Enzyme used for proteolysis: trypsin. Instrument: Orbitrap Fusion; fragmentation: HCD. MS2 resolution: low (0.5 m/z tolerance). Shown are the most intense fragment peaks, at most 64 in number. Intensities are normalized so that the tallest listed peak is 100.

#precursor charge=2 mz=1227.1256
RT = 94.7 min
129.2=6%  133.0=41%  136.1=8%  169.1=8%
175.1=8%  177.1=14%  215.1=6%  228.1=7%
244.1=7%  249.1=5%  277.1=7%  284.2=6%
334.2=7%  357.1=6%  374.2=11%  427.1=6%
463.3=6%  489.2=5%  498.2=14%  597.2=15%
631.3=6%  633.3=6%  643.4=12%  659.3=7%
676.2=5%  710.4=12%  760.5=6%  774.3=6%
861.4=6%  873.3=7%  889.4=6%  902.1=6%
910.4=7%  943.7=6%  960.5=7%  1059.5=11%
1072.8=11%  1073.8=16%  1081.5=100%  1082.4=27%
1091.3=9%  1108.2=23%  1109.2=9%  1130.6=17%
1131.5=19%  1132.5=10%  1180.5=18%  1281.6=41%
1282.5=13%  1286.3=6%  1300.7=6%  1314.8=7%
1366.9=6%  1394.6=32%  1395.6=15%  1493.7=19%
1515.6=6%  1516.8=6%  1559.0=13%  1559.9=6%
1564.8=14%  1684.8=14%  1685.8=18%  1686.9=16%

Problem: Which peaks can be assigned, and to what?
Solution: {"175.1": "y1 +R", "374.2": "y3 +AQ", "489.2": "y4 +D", "1081.5": "y9", "1180.5": "y10 +V", "1281.6": "y11 +T", "1394.6": "y12 +I", "1493.7": "y13 +V", "1564.8": "y14 +A", "277.1": "b2 +YL", "334.2": "b3 +G", "463.3": "b4 +E", "659.3": "b6 +PV", "760.5": "b7 +T", "889.4": "b8 +E", "960.5": "b9 +A", "1059.5": "b10 +V", "357.1": "y3-NH3", "1685.8": "b16-H2O", "249.1": "a2", "631.3": "a6", "861.4": "a8", "1082.4": "y9 M+1", "1282.5": "y11 M+1", "1395.6": "y12 M+1", "1686.9": "b16-H2O M+1"}

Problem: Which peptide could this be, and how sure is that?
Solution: YLGEPVTEAVITVPAYFNDAQR
Chance of being right: 99%